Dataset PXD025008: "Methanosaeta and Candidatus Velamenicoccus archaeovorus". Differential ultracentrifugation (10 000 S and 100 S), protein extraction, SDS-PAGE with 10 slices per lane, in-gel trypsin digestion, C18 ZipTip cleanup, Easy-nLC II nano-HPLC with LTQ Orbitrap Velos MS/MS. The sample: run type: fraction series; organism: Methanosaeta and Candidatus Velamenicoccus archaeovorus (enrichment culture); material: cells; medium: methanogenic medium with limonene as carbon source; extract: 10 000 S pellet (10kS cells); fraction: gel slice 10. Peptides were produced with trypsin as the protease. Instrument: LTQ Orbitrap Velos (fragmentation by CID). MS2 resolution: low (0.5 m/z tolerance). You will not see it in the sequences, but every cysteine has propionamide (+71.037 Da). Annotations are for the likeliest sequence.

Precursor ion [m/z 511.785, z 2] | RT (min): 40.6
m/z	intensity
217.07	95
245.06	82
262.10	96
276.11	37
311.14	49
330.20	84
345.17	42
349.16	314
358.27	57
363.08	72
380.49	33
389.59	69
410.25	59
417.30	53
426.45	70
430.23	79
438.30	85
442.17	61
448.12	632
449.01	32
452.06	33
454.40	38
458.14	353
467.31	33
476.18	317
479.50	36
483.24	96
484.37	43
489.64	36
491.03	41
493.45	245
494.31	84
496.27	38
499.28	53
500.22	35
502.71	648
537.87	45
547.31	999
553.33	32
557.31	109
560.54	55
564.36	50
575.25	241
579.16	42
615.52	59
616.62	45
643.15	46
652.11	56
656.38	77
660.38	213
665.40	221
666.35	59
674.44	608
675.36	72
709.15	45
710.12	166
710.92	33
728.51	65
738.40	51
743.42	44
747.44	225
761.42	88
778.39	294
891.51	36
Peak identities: 245.06 (y2-NH3); 262.10 (y2); 276.11 (b3); 345.17 (b4-H2O); 349.16 (y3); 363.08 (b4); 430.23 (y4-H2O); 448.12 (y4 or y8++); 458.14 (b5-H2O); 476.18 (b5); 502.71 (precursor-H2O++); 547.31 (y5); 557.31 (b6-H2O); 575.25 (b6); 656.38 (b7-H2O); 660.38 (y6); 674.44 (b7); 675.36 (b7 M+1); 743.42 (b8-H2O); 747.44 (y7); 761.42 (b8)
Possible peptides:
1. AGFSIVVSSR	99%
Calculated mass: 1021.5556 Da
Precursor neutral mass: 1021.555 Da
Stretches of unproven order: A1-F3, S9-R10